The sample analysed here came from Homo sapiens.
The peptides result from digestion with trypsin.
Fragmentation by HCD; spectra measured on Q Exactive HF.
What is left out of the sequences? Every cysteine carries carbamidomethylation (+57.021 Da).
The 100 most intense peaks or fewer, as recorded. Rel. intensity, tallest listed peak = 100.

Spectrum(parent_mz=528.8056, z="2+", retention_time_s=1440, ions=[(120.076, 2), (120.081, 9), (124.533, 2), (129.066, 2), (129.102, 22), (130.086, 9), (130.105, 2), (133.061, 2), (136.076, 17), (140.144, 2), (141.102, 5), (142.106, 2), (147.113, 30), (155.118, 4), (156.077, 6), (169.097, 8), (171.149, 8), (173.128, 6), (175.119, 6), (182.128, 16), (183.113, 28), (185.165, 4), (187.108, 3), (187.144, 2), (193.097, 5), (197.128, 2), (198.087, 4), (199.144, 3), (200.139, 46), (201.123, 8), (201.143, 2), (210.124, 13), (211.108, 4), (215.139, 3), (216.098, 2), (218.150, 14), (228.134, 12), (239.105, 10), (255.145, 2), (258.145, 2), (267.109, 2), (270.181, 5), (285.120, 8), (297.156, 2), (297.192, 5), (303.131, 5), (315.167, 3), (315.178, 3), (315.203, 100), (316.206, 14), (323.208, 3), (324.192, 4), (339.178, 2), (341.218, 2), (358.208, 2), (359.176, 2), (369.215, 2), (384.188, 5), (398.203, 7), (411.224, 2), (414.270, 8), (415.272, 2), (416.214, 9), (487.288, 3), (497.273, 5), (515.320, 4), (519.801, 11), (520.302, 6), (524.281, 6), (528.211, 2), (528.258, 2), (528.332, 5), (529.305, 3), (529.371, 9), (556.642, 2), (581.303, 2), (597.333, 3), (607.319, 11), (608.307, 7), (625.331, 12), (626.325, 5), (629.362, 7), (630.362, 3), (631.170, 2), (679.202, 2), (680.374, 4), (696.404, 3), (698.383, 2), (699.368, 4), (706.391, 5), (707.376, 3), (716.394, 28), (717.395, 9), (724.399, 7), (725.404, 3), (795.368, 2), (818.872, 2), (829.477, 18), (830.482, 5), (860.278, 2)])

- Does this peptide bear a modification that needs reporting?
  None to report.

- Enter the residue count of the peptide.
  Peptide length = 10 residues.

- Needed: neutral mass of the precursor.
  Neutral mass: 1055.597 Da; formula: (m/z − 1.00728) × 2.

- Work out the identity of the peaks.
  y1 +K 147.113
y2 +A 218.150
y3 +P 315.203
y4 +V 414.270
y5 +T 515.320
y6 +N 629.362
y7 +S 716.394
y8 +L 829.477
b2 +QV 228.134
b3 +L 341.218
y1-H2O 129.102
y1-NH3 130.086
y2-NH3 201.123
y3-H2O 297.192
y7-H2O 698.383
y7-NH3 699.368
b2-H2O 210.124
b2-NH3 211.108
b3-H2O 323.208
b3-NH3 324.192
b4-NH3 411.224
b5-H2O 524.281
b6-H2O 625.331
b7-H2O 724.399
a2 200.139
precursor-H2O++ 519.801
internal-PA-CO 141.102
internal-PA 169.097
internal-VP 197.128
internal-NT-H2O 198.087
internal-NT 216.098
internal-SNT-H2O 285.120
internal-LSN-H2O 297.156
internal-SNT 303.131
internal-LSN 315.167
internal-TVPA 369.215
internal-LSNT 416.214
y1-H2O M+1 130.105
a2 M+1 201.143
y3 M+1 316.206
y4 M+1 415.272
precursor-H2O++ M+1 520.302
y6 M+1 630.362
y7 M+1 717.395
b7-H2O M+1 725.404
y8 M+1 830.482

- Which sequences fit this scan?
  QVLSNTVPAK, 99%

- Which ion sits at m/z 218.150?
  The identity of the m/z 218.150 peak is y2: the last 2 residues (AK), charge 1+.